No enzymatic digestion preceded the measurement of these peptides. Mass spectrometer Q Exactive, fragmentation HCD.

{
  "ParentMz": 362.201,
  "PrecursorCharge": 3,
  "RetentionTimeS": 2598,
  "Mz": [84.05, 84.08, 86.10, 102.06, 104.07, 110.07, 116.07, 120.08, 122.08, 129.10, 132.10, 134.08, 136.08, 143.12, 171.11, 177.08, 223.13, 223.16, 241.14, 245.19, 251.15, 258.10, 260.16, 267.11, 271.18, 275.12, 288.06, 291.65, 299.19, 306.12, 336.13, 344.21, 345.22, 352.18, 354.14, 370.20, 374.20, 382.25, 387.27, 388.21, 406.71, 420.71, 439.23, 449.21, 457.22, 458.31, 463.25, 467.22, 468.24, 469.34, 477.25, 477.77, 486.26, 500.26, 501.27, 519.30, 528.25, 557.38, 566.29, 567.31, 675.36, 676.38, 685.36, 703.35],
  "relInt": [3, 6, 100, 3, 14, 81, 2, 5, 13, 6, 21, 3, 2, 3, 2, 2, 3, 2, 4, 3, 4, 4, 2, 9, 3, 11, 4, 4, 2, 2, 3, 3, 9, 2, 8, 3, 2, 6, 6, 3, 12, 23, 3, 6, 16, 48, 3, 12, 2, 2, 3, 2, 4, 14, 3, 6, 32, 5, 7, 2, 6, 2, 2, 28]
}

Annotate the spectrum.
imm. E-H2O (84.05), imm. L/I (86.10), imm. E (102.06), imm. H (110.07), y1 (132.10), int. HI-CO (223.16), y2 (245.19), int. HI (251.15), y4^2+ (260.16), b2 (267.11), int. HH (275.12), b3-H2O (336.13), b3 (354.14), y3 (382.25), int. HHI (388.21), b7^2+ (420.71), a4 (439.23), b4-H2O (449.21), b4 (467.22), b8^2+ (477.25), y4 (519.30), b5 (566.29), a6 (675.36), b6 (703.35)

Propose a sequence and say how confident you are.
* HESLVHHIL: 99%

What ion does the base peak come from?
The ion imm. L/I gives the peak at m/z 86.10; it corresponds to the immonium ion of leucine or isoleucine.